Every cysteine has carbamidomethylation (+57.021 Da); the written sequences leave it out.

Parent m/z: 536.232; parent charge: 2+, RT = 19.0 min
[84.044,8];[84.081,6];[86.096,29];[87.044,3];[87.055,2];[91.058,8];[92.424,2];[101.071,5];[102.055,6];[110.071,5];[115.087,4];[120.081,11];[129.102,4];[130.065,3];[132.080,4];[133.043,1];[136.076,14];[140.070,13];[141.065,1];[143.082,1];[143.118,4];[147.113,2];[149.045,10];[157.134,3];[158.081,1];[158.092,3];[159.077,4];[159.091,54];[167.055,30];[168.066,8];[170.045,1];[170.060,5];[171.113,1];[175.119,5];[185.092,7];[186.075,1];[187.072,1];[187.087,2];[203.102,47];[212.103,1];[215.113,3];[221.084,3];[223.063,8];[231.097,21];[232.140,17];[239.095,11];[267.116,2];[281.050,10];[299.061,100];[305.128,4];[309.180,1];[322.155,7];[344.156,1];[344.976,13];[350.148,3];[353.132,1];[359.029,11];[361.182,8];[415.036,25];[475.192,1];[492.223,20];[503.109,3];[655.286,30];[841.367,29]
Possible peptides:
- TEWYMEGR - 99%
Modifications: none
Formula: C47H66N12O15S
Monoisotopic mass: 1070.4491 Da
Explained intensity: 41%
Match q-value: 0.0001
Source protein: Small ribosomal subunit protein uS3 (rpsC, P56010)
Species: Helicobacter pylori
Order taken from the database: T1-E2
Peak assignments: 159.09 (immonium W) | 203.10 (a2) | 655.29 (y5) | 841.37 (y6) | 231.10 (b2) | 492.22 (y4) | 232.14 (y2) | 136.08 (immonium Y) | 84.04 (immonium E-H2O) | 361.18 (y3) | 102.06 (immonium E) | 175.12 (y1) | 158.09 (y1-NH3) | 215.11 (y2-NH3) | 344.16 (y3-NH3) | 475.19 (y4-NH3)

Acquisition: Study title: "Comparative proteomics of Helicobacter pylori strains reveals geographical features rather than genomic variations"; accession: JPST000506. The sample was digested using trypsin.